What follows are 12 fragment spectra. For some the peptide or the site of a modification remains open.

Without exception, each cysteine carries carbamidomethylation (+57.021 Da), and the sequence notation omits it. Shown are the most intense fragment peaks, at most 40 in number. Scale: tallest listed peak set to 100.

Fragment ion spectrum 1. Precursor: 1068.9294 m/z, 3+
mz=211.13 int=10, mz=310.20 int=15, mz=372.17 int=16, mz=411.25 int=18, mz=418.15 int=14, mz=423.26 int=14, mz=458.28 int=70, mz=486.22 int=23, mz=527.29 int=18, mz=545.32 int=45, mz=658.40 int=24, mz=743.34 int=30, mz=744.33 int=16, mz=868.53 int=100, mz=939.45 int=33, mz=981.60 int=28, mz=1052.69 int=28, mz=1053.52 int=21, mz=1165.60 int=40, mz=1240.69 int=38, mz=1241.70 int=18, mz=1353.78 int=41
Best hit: NAWNKEPVILVSCGIGLIGMALPLISPLTK [strong, 90%]
Protein's organism: Sparus aurata
Explained peaks:
- 372.17: b3
- 458.28: y4
- 486.22: b4
- 545.32: y5
- 658.40: y6
- 743.34: b6
- 744.33: b6 M+1
- 868.53: y8
- 939.45: b8
- 981.60: y9
- 1052.69: y10
- 1053.52: y10 M+1
- 1165.60: b10
- 1240.69: y12
- 1241.70: y12 M+1
- 1353.78: y13

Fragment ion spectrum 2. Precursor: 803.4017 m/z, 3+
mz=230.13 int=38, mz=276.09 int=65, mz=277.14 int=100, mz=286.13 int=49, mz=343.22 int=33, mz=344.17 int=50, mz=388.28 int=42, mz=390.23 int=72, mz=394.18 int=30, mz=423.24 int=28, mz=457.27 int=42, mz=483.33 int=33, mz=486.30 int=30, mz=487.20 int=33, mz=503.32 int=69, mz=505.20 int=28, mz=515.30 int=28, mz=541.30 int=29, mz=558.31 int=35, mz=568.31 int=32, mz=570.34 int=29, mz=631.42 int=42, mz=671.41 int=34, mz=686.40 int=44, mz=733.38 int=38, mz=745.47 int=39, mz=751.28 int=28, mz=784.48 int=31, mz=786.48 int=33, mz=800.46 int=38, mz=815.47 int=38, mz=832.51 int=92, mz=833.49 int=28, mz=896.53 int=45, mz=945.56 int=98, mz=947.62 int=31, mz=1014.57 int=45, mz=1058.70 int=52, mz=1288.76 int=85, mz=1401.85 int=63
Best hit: DCTQIFELLDDLLSNKDLQK [very strong, 99%]
Protein's organism: Sparus aurata
Explained peaks:
- 276.09: b2
- 388.28: y3
- 486.30: y4-NH3
- 487.20: b4-H2O
- 503.32: y4
- 505.20: b4
- 631.42: y5
- 745.47: y6
- 832.51: y7
- 833.49: y7 M+1
- 945.56: y8
- 1058.70: y9
- 1288.76: y11
- 1401.85: y12

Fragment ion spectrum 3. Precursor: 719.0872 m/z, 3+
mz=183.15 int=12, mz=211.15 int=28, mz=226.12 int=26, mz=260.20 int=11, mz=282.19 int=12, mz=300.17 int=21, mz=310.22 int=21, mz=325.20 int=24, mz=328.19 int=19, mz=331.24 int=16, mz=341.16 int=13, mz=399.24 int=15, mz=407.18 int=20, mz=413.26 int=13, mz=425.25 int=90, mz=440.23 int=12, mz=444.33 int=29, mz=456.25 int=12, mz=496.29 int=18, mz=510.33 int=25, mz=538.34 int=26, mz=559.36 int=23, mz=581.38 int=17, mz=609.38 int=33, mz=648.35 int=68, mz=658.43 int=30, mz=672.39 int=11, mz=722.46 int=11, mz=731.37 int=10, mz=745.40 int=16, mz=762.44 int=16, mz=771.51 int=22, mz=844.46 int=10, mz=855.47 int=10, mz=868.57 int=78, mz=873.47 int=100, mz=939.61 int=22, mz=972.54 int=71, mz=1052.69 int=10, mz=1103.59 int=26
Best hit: KIYQDPQVMLAPLVDIALK [very strong, 99%]
Protein's organism: Sparus aurata
Explained peaks:
- 260.20: y2
- 331.24: y3
- 444.33: y4
- 559.36: y5
- 648.35: b5
- 658.43: y6
- 745.40: b6
- 771.51: y7
- 855.47: b7-H2O
- 868.57: y8
- 873.47: b7
- 939.61: y9
- 972.54: b8
- 1052.69: y10
- 1103.59: b9

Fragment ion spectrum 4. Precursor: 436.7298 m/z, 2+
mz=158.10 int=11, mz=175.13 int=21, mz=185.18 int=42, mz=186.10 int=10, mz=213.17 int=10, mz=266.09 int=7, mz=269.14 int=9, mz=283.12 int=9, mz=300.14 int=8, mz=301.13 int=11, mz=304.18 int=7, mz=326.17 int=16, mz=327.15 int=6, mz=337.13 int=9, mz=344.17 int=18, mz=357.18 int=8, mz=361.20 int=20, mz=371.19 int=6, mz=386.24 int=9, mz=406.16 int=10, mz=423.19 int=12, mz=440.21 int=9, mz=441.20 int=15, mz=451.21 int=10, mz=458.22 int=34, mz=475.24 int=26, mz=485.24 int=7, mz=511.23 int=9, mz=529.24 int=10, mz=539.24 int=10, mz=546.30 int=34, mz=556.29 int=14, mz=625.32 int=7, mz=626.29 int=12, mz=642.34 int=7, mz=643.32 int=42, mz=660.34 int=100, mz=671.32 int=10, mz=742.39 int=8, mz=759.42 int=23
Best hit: LVNANGER [very strong, 99%]
Protein's organism: Sparus aurata
Explained peaks:
- 158.10: y1-NH3
- 175.13: y1
- 185.18: a2
- 213.17: b2
- 304.18: y2
- 344.17: y3-NH3
- 361.20: y3
- 371.19: y7-H2O++
- 458.22: y4-NH3
- 475.24: y4
- 529.24: y5-NH3
- 546.30: y5
- 642.34: y6-H2O
- 643.32: y6-NH3
- 660.34: y6
- 742.39: y7-NH3
- 759.42: y7

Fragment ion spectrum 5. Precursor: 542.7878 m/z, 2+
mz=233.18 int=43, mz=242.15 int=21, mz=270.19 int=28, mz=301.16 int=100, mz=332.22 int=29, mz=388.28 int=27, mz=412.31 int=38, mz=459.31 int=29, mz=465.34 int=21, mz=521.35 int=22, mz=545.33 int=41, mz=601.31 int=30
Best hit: NSVPFAAPGPK [weak, 60%]
Explained peaks:
- 301.16: y3 or b3
- 545.33: b5

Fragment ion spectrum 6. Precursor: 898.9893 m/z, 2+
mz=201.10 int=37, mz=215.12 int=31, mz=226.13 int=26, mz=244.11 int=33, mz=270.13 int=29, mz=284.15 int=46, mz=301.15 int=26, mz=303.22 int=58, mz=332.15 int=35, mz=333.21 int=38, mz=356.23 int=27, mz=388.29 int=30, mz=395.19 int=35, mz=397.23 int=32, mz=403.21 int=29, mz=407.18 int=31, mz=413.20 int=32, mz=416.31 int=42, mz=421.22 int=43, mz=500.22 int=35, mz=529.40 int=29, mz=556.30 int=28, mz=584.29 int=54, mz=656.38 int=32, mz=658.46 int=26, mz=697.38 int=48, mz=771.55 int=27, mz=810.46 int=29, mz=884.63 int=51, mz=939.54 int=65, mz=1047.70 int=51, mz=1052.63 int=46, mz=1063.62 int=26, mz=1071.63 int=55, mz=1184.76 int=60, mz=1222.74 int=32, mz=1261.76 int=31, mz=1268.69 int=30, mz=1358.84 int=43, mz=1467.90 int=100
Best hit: DVDPGEHYILELLGVK [very strong, 99%]
Protein's organism: Sparus aurata
Explained peaks:
- 215.12: b2
- 303.22: y3
- 416.31: y4
- 529.40: y5
- 658.46: y6
- 771.55: y7
- 884.63: y8
- 1047.70: y9
- 1184.76: y10
- 1268.69: b11
- 1467.90: y13

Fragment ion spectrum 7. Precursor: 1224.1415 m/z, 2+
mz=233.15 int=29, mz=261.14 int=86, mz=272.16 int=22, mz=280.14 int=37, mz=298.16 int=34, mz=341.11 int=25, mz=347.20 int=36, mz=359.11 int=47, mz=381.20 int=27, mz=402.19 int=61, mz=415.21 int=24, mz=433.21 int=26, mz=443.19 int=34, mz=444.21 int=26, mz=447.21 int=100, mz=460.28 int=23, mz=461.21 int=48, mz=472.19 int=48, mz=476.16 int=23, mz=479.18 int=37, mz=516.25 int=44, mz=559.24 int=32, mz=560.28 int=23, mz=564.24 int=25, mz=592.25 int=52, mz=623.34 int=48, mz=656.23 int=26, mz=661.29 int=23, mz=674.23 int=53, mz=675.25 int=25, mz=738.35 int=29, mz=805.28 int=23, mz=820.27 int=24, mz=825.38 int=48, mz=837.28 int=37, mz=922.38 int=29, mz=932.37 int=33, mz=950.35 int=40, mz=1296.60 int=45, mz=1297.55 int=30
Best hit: LFWLPLSYMPTCISDYLLSK [strong, 90%]
Protein's organism: Sparus aurata
Explained peaks:
- 233.15: a2
- 261.14: b2
- 347.20: y3
- 447.21: b3
- 460.28: y4
- 560.28: b4
- 623.34: y5
- 738.35: y6
- 825.38: y7
- 1296.60: y11
- 1297.55: y11 M+1

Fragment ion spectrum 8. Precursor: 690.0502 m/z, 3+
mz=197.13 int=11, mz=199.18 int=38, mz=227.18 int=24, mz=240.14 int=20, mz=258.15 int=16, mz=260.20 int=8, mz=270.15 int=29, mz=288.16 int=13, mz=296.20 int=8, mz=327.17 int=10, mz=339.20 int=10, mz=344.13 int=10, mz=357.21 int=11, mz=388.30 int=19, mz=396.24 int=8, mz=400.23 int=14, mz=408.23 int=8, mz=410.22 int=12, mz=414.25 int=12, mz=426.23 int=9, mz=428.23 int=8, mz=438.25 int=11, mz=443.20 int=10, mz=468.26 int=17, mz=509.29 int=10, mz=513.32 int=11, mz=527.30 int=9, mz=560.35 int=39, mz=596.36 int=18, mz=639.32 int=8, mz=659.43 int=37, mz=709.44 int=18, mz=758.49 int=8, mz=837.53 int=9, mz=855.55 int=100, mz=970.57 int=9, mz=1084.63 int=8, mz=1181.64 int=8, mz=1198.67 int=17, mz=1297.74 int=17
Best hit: LITSVASVVNNDPVVGDKLK [very strong, 99%]
Protein's organism: Sparus aurata
Explained peaks:
- 199.18: a2
- 227.18: b2
- 260.20: y2
- 388.30: y3
- 400.23: y11+++
- 428.23: y8++
- 560.35: y5
- 659.43: y6
- 758.49: y7
- 837.53: y8-H2O
- 855.55: y8
- 970.57: y9
- 1084.63: y10
- 1181.64: y11-NH3
- 1198.67: y11
- 1297.74: y12

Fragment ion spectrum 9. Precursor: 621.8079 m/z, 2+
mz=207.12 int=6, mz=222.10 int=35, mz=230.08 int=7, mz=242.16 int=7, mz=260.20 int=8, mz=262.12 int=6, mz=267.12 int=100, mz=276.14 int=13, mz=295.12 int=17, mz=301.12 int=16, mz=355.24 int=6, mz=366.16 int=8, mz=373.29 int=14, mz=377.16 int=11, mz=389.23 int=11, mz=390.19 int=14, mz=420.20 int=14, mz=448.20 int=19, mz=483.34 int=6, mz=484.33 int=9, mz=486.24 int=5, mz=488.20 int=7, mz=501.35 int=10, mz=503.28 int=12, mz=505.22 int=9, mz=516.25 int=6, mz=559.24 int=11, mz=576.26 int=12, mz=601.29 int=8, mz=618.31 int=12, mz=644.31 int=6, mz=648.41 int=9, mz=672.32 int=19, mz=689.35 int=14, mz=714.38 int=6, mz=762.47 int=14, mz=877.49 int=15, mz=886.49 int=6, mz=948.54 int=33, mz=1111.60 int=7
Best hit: MYADNFQLIK [very strong, 99%]
Explained peaks:
- 242.16: y2-H2O
- 260.20: y2
- 267.12: a2
- 295.12: b2
- 355.24: y3-H2O
- 366.16: b3
- 373.29: y3
- 483.34: y4-H2O
- 484.33: y4-NH3
- 501.35: y4
- 648.41: y5
- 714.38: a6
- 762.47: y6
- 877.49: y7
- 948.54: y8
- 1111.60: y9

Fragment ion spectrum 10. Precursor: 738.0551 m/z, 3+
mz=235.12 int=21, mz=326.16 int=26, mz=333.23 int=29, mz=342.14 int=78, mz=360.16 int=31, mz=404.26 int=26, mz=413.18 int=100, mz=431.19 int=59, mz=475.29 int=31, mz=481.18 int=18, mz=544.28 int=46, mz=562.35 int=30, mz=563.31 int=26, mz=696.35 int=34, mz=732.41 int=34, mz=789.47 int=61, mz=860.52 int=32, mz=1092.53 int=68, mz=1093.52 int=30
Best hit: [+42.0106]-SETAISFAKDFLAGGISAAVSK [very strong, 99%]
Explained peaks:
- 333.23: y3
- 342.14: b3-H2O
- 360.16: b3
- 404.26: y4
- 413.18: b4-H2O
- 431.19: b4
- 475.29: y5
- 544.28: b5
- 562.35: y6
- 732.41: y8
- 789.47: y9
- 860.52: y10
- 1092.53: b10
- 1093.52: b10 M+1

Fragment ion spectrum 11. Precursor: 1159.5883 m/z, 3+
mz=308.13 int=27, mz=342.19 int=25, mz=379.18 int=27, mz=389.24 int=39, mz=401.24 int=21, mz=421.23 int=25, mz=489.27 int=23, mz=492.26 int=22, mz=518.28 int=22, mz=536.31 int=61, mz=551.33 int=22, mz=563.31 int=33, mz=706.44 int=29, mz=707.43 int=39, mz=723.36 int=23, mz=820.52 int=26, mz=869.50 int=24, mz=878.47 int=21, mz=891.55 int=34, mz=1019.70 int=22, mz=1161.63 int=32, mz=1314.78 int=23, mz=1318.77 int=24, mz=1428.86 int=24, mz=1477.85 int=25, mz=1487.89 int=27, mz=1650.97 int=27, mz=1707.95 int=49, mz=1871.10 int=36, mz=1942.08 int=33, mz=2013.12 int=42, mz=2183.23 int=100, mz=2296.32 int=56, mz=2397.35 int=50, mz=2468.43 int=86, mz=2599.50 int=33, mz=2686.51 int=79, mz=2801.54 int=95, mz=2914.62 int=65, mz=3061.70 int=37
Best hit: LAACFLDSMATLGLAAYGYGIRYEYGIFNQK [very strong, 99%]
Protein's organism: Sparus aurata
Explained peaks:
- 389.24: y3
- 518.28: y4-H2O
- 536.31: y4
- 563.31: b5
- 706.44: y6
- 869.50: y7
- 878.47: b8
- 1161.63: y9
- 1487.89: y12
- 1650.97: y13
- 1707.95: y14
- 1871.10: y15
- 1942.08: y16
- 2013.12: y17
- 2183.23: y19
- 2296.32: y20
- 2397.35: y21
- 2468.43: y22
- 2599.50: y23
- 2686.51: y24
- 2801.54: y25
- 2914.62: y26
- 3061.70: y27

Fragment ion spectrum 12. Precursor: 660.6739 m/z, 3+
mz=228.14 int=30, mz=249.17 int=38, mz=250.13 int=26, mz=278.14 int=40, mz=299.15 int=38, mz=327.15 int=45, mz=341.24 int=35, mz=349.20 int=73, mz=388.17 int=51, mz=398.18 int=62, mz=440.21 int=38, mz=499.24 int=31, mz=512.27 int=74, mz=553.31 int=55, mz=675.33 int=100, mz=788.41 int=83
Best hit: NYQEFALVNILYYAMK [strong, 90%]
Explained peaks:
- 278.14: y2 or b2
- 349.20: y3
- 388.17: b3-H2O
- 512.27: y4
- 675.33: y5
- 788.41: y6

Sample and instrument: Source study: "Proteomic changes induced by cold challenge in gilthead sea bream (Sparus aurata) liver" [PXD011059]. organism=Sparus aurata. The study examines how liver protein abundance in juvenile gilthead sea bream changes when water temperature drops, mimicking winter conditions. Fish in recirculating aquaculture tanks were cooled from 18 °C to 11 °C over 4 weeks, then held at 11 °C for 4 more weeks. Livers were sampled at the start (t0), end of cooling (t1) and end of cold maintenance (t2), pooled in three pools of three fish per time point, and analysed by label-free shotgun proteomics with two technical replicates. The enzyme used for digestion was trypsin. Acquisition instrument: Q-Tof Ultima. The fragment scans are low resolution (about ±0.5 m/z).